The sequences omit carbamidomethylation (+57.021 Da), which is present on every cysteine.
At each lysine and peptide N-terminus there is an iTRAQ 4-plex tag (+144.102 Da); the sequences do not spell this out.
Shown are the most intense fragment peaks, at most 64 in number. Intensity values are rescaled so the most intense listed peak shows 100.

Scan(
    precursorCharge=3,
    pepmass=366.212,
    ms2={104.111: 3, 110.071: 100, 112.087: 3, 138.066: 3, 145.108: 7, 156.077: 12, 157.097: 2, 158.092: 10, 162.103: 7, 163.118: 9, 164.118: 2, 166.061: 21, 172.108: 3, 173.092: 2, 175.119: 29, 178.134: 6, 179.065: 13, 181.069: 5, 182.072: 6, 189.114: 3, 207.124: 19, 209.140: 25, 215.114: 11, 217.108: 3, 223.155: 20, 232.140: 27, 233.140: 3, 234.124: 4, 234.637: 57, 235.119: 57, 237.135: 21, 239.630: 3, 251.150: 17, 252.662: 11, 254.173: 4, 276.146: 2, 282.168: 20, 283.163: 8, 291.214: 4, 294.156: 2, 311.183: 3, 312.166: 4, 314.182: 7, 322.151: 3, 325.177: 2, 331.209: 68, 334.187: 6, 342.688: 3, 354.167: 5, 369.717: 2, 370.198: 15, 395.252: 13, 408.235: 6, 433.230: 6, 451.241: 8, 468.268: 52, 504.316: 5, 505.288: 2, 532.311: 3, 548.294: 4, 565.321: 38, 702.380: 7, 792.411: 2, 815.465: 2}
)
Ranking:
1. HLHPHVGR, probability 99%
Modifications: only the fixed ones; Calculated mass: 1095.6172 Da; Share of listed intensity explained: 79%; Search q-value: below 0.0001; Organism: Mus musculus; Residues whose order the peaks leave open: none
Labelled peaks: 110.071 [immonium H], 112.087 [immonium R-NH3], 145.108 [whole tag], 157.097 [VG internal], 158.092 [y1-NH3], 175.119 [y1], 207.124 [HP-CO internal], 209.140 [HV-CO internal], 215.114 [y2-NH3], 223.155 [LH-CO internal], 232.140 [y2], 234.637 [y4++], 235.119 [HP internal], 237.135 [HV internal], 251.150 [LH internal], 254.173 [a1], 282.168 [b1], 283.163 [y5++], 294.156 [HVG internal], 314.182 [y3-NH3], 331.209 [y3], 334.187 [PHV internal], 395.252 [b2], 408.235 [y7++], 451.241 [y4-NH3], 468.268 [y4], 504.316 [a3], 532.311 [b3], 548.294 [y5-NH3], 565.321 [y5], 702.380 [y6], 815.465 [y7]

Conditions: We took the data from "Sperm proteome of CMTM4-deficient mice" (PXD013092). Material from Mus musculus was analysed. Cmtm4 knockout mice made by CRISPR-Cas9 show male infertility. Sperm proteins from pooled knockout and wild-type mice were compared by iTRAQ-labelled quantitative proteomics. Pooled sperm proteins reduced with DTT, alkylated with iodoacetamide, trypsin digested overnight, iTRAQ labelled; analysed on a Q Exactive. Sample details: material: sperm; itraq mix: Cmtm4 knockout and wild type. For digestion, trypsin was used. The data come from Q Exactive.